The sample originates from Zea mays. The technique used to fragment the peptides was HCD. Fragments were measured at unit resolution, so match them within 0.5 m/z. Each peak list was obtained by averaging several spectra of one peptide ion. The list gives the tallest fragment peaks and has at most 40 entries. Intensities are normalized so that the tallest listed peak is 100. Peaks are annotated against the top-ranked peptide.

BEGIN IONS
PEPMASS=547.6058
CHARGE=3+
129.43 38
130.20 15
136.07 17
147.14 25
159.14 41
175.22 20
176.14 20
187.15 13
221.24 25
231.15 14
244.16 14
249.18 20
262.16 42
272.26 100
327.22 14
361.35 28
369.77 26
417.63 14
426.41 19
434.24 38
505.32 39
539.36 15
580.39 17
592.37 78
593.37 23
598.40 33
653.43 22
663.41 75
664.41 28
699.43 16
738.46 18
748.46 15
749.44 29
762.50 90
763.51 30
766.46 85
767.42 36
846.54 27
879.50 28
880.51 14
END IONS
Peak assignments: 147.14: y1 +K, 262.16: y2 +D, 434.24: y4 +GD, 505.32: y5 +A, 592.37: y6 +S, 663.41: y7 +A, 762.50: y8 +V, 539.36: b4, 653.43: b5 +N, 327.22: b5++, 766.46: b6 +L, 879.50: b7 +I, 749.44: b6-NH3, 738.46: a6, 159.14: imm W, 593.37: y6 M+1, 664.41: y7 M+1, 763.51: y8 M+1, 767.42: b6 M+1, 880.51: b7 M+1
Peptide call: WNHTNLIVASAGDDK, high
Modified residues: none | Elemental formula: C71H109N21O24 | Explained intensity: 61% | Residues the ladder does not order: W1-T4, G12-D13